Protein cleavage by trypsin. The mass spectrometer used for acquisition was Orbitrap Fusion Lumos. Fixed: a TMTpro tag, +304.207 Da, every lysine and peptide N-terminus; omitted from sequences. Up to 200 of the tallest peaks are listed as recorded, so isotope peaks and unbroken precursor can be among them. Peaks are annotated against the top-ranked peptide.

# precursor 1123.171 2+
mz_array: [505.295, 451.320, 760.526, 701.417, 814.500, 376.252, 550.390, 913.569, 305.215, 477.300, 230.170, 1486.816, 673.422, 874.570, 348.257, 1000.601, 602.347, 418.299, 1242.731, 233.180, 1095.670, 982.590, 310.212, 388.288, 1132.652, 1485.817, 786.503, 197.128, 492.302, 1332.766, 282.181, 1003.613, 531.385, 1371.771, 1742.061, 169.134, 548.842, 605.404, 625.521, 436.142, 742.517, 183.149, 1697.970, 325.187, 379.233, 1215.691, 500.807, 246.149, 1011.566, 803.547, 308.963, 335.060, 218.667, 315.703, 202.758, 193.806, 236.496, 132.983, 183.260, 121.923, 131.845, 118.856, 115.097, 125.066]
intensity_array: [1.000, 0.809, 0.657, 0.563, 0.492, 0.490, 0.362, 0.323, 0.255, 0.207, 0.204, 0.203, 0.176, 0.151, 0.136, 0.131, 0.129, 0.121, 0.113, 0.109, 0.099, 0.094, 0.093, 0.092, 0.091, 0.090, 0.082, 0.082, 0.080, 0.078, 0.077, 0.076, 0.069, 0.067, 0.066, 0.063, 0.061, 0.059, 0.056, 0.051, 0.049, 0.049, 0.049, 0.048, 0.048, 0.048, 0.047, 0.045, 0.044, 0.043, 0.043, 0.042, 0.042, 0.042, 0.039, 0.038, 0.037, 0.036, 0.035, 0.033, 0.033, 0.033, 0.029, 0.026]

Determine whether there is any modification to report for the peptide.
No reportable modification.

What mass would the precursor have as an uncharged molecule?
Using (m/z − 1.00728) × 2, the mass is 2244.327 Da.

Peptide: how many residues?
Its length is 15 residues.

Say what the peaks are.
451.320: y1+ +K
550.390: y2+ +V
760.526: y4+ +PL
874.570: y5+ +N
1003.613: y6+ +E
1132.652: y7+ +E
1332.766: y9+ +SL
376.252: b1+ +A
505.295: b2+ +E
602.347: b3+ +P
701.417: b4+ +V
814.500: b5+ +I
913.569: b6+ +V
1000.601: b7+ +S
1242.731: b9+ +LE
1371.771: b10+ +E
1485.817: b11+ +N
742.517: y4-H2O+
982.590: b7-H2O+
1095.670: b8-H2O+
348.257: a1+
477.300: a2+
673.422: a4+
786.503: a5+
169.134: internal-PV-CO
197.128: internal-PV
310.212: internal-PVI
325.187: internal-NPL
305.215: cleaved tag

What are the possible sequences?
AEPVIVSLEENPLVK
Match probability: 99%

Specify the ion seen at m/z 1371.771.
m/z 1371.771 represents b10+, namely the first 10 residues (AEPVIVSLEE), charge 1+.